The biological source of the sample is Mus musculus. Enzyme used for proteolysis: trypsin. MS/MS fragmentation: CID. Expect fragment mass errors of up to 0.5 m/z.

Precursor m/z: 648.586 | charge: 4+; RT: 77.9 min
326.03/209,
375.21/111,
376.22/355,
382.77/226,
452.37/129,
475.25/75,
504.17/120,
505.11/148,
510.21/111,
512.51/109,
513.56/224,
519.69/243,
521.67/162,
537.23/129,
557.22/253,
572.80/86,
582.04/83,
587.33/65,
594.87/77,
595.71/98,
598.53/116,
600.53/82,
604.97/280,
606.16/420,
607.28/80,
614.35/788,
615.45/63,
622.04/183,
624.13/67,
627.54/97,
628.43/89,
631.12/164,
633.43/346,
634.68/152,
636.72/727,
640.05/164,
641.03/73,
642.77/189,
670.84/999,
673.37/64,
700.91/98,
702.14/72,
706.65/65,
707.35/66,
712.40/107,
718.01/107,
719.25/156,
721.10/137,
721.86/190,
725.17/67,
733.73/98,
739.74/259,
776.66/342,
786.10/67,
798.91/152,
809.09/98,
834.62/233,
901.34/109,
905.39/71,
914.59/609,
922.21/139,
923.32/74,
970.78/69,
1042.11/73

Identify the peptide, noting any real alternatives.
* [TMT6plex]-GLHNLC[Carbamidomethyl]AYC[Carbamidomethyl]THILNLYFPR (prob. 90%)

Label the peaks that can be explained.
b5^2+ 382.77 | b3 537.23 | b4-H2O or b14^3+ 633.43 | b15^3+ 670.84 | y12^2+ 798.91 | y13^2+ 834.62 | y14^2+ 914.59

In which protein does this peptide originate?
Metaxin-1 (Mtx1, P47802), residues 226 to 244.

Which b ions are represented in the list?
b3, b5 and b15.

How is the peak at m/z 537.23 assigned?
m/z 537.23 is b3: the first 3 residues (GLH), charge 1+.

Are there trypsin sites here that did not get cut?
It has none.